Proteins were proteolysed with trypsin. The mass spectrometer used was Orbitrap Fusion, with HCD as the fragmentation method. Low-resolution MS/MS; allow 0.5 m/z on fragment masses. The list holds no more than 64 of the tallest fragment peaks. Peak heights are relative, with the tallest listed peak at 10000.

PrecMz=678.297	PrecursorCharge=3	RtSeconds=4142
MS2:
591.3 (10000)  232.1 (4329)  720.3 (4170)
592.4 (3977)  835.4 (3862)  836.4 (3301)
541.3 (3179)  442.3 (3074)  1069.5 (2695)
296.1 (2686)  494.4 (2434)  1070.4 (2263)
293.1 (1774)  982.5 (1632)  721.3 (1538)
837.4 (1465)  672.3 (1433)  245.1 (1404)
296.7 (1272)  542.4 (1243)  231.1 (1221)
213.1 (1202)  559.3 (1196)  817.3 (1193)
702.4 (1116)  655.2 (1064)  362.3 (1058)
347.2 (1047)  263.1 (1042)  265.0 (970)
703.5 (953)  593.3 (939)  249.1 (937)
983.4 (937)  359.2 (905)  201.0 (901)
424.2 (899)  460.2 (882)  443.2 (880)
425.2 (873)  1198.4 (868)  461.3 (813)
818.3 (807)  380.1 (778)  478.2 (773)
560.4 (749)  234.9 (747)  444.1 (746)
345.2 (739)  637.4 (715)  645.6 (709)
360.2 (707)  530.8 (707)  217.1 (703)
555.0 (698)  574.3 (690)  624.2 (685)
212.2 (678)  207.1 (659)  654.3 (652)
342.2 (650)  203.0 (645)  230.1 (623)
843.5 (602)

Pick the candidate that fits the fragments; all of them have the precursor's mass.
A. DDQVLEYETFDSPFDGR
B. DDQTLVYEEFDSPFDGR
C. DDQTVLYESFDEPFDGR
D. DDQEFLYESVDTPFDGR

Candidate C, DDQTVLYESFDEPFDGR. b and y ions that find a matching peak: 7 for A, 12 for B, 16 for C and 7 for D.

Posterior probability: 0.99
Marked peaks: 213.1 b2-H2O | 231.1 b2 | 232.1 y2 | 296.1 y5++ | 342.2 b3-NH3 | 347.2 y3 | 359.2 b3 | 442.3 b4-H2O | 460.2 b4 | 541.3 b5-H2O | 542.4 b5-H2O iso1 | 559.3 b5 | 574.3 y5-NH3 | 591.3 y5 | 592.4 y5 iso1 | 654.3 b6-H2O | 672.3 b6 | 702.4 y6-H2O | 720.3 y6 | 721.3 y6 iso1 | 817.3 y7-H2O or b7-H2O | 835.4 b7 or y7 | 982.5 y8 | 983.4 y8 iso1 | 1069.5 y9 | 1070.4 y9 iso1 | 1198.4 y10 or b10